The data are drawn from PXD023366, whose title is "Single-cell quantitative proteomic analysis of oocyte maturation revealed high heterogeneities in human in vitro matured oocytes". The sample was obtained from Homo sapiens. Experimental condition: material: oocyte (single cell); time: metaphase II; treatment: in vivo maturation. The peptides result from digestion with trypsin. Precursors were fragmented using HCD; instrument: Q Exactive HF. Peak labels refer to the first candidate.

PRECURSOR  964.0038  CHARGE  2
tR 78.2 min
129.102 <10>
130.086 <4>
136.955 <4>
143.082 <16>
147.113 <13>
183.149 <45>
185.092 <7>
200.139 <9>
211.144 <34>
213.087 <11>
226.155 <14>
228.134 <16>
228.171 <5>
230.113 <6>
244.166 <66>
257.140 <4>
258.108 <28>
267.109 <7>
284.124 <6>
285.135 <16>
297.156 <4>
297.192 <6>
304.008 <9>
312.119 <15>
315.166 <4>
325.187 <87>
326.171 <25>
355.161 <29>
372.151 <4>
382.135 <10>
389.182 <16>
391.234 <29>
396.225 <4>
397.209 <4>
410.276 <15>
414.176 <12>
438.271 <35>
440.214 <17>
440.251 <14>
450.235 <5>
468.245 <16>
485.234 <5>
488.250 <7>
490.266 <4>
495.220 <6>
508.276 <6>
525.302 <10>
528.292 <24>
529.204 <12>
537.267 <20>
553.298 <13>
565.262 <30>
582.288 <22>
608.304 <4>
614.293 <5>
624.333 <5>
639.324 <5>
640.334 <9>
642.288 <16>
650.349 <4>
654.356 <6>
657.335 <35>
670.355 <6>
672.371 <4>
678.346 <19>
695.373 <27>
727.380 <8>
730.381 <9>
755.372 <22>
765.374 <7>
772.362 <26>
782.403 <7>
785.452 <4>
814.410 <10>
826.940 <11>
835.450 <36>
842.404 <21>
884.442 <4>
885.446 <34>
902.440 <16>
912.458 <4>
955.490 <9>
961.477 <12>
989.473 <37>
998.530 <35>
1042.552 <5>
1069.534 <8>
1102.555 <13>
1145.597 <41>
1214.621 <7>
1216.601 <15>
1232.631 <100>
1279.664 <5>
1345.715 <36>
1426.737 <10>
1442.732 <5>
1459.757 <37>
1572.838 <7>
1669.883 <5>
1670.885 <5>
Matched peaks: 129.102 y1-H2O | 130.086 y1-NH3 | 143.082 b2 | 147.113 y1 | 183.149 int(PL-CO) | 185.092 int(DP-CO) | 200.139 int(LN-CO) | 211.144 int(PL) | 213.087 int(DP) | 226.155 y2-H2O | 228.134 int(LN) | 230.113 a3 | 244.166 y2 | 257.140 int(HF-CO) | 258.108 b3 | 267.109 int(EH) | 284.124 int(ADP) | 285.135 int(HF) | 297.156 int(NLS-H2O) | 315.166 int(NLS) | 325.187 int(PLN) | 326.171 int(DPL) | 355.161 b4 | 382.135 int(DEH) | 391.234 y3 | 397.209 int(ADPL) | 414.176 int(EHF) | 438.271 int(PLNL) | 440.214 int(DPLN) | 440.251 a5 | 450.235 b5-H2O | 468.245 b5 | 495.220 int(LDEH) | 525.302 int(PLNLS) | 528.292 y4 | 529.204 int(DEHF) | 565.262 b6-NH3 | 582.288 b6 | 608.304 y10-NH3++ | 639.324 y5-H2O | 657.335 y5 | 672.371 int(PLNLSF) | 678.346 b7-NH3 | 695.373 b7 | 730.381 y12++ | 765.374 b8-NH3 | 772.362 y6 | 782.403 b8 | 826.940 y14-NH3++ | 835.450 y14++ | 884.442 y15-NH3++ | 885.446 y7 | 955.490 parent-NH3++ | 998.530 y8 | 1042.552 b10 | 1145.597 y9 | 1214.621 y10-H2O | 1232.631 y10 | 1345.715 y11 | 1442.732 y12-NH3 | 1459.757 y12 | 1572.838 y13 | 1669.883 y14 | 1670.885 y14 13C
Proposed peptide: AADPLNLSFLLDEHFPK
Est. probability: 0.99
Formula: C90H135N21O26 | Precursor mass error: +2.2 ppm | Bond coverage: 15 of 16 | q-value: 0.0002 | Source protein: NACHT, LRR and PYD domains-containing protein 13 (NLRP13, Q86W25) | Position in protein: 62-78